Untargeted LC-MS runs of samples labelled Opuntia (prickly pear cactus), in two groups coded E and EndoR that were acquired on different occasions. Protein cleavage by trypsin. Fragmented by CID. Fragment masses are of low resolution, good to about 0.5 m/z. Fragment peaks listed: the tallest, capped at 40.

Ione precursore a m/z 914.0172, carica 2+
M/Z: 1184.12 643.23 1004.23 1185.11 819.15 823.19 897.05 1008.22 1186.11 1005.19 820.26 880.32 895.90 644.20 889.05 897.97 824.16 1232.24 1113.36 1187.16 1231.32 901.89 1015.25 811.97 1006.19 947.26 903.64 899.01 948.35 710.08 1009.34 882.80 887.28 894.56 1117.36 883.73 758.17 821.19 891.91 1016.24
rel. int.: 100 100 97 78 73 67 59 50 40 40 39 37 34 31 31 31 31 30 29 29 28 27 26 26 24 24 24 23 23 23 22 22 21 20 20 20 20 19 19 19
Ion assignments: [(710.08, "b_9"), (819.15, "y_7"), (820.26, "y_7+i"), (823.19, "b_10"), (824.16, "b_10+i"), (880.32, "b_11"), (947.26, "y_8"), (1004.23, "y_9"), (1005.19, "y_9+i"), (1008.22, "b_12"), (1009.34, "b_12+i"), (1117.36, "y_10"), (1231.32, "y_12")]
Hits:
* VAILGAAGGIGQPLAM(ox)LMK (0.20)
* VAIIGAAGGIGQPLSMLMK (0.20)
* VAILGAAGGIGQPLSMLMK (0.20)
* something unlisted (0.40)
Neutral mass: 1826.020 Da